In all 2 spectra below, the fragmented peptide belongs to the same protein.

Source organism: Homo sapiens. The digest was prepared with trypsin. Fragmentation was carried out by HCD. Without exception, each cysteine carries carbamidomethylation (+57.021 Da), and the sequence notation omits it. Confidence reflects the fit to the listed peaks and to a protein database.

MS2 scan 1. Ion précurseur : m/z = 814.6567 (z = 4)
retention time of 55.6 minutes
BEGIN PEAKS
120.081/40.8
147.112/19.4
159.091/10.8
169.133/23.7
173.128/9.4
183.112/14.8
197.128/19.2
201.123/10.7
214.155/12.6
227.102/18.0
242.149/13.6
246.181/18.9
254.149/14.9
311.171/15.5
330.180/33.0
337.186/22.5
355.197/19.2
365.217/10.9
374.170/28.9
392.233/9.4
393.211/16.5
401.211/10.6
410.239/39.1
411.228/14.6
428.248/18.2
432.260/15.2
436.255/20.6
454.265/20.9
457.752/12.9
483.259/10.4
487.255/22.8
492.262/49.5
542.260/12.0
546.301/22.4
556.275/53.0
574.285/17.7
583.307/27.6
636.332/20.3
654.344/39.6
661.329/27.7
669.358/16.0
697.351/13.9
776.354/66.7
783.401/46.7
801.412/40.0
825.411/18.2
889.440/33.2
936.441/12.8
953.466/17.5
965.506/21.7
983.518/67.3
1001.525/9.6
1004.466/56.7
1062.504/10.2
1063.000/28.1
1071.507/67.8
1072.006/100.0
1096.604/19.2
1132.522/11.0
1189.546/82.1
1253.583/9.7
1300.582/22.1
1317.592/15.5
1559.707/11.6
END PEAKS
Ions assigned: 147.11 y1, 246.18 y2, 432.26 y3, 546.30 y4, 661.33 y5, 776.35 y6, 889.44 y7, 1004.47 y8, 1132.52 y9, 1189.55 y10, 1317.59 y11, 1559.71 y13, 1071.51 y19²⁺, 242.15 b2, 428.25 b4, 654.34 b6, 801.41 b7, 1001.53 b9, 1300.58 y11-NH3, 1062.50 y19-H2O²⁺, 1063.00 y19-NH3²⁺, 311.17 b3-H2O, 410.24 b4-H2O, 636.33 b6-H2O, 783.40 b7-H2O, 983.52 b9-H2O, 1096.60 b10-H2O, 214.16 a2, 169.13 internal-VP-CO, 173.13 internal-LS-CO, 183.11 internal-LS-H2O, 197.13 internal-VP, 201.12 internal-LS, 227.10 internal-PE, 254.15 internal-PVG, 355.20 internal-PVGT, 374.17 internal-PEF, 454.27 internal-PVGTV, 487.26 internal-PEFI, 574.29 internal-PEFIS, 583.31 internal-PVGTVE, 120.08 imm. F, 159.09 imm. W, 1072.01 y19²⁺ isotope
First choice: QLSVPEFISLPVGTVENQQGQDIDDNWVK
ID confidence: 99%

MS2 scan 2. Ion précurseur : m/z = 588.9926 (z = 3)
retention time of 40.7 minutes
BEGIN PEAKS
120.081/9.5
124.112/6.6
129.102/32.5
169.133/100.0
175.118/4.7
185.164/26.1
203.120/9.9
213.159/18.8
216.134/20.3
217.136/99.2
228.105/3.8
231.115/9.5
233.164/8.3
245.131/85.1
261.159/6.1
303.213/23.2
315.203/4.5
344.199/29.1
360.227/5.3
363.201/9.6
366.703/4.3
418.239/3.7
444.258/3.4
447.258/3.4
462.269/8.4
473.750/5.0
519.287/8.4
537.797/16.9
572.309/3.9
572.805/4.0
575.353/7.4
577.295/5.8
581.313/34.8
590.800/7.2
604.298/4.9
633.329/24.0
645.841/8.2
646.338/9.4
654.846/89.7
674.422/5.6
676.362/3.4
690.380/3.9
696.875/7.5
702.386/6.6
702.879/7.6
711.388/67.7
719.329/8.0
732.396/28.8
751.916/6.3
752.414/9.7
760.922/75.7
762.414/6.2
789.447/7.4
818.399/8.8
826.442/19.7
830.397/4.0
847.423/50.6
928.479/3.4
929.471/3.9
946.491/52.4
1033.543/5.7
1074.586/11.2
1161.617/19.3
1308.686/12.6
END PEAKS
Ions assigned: 303.21 y2, 418.24 y3, 519.29 y4, 633.33 y5, 732.40 y6, 366.70 y6²⁺, 847.42 y7, 946.49 y8, 473.75 y8²⁺, 1074.59 y9, 537.80 y9²⁺, 1161.62 y10, 581.31 y10²⁺, 1308.69 y11, 654.85 y11²⁺, 711.39 y12²⁺, 760.92 y13²⁺, 826.44 y14²⁺, 245.13 b2, 344.20 b3, 129.10 y1-H2O, 830.40 y7-NH3, 928.48 y8-H2O, 929.47 y8-NH3, 572.31 y10-H2O²⁺, 645.84 y11-H2O²⁺, 646.34 y11-NH3²⁺, 702.39 y12-H2O²⁺, 702.88 y12-NH3²⁺, 751.92 y13-H2O²⁺, 752.41 y13-NH3²⁺, 217.14 a2, 185.16 internal-VI-CO, 203.12 internal-MV-CO, 213.16 internal-VI, 216.13 internal-SK, 231.12 internal-MV, 233.16 internal-IF-CO, 261.16 internal-IF, 315.20 internal-SKV, 360.23 internal-VIF, 363.20 internal-FSK, 447.26 internal-VIFS, 462.27 internal-FSKV, 120.08 imm. F, 572.81 y10-H2O²⁺ isotope
First choice: LMVIFSKVDVNTDRK
ID confidence: 99%

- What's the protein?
  45 kDa calcium-binding protein (SDF4, Q9BRK5).

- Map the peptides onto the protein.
  LMVIFSKVDVNTDRK (103-117), QLSVPEFISLPVGTVENQQGQDIDDNWVK (252-280).

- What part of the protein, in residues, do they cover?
  Out of 362 residues, 44; that is 12%.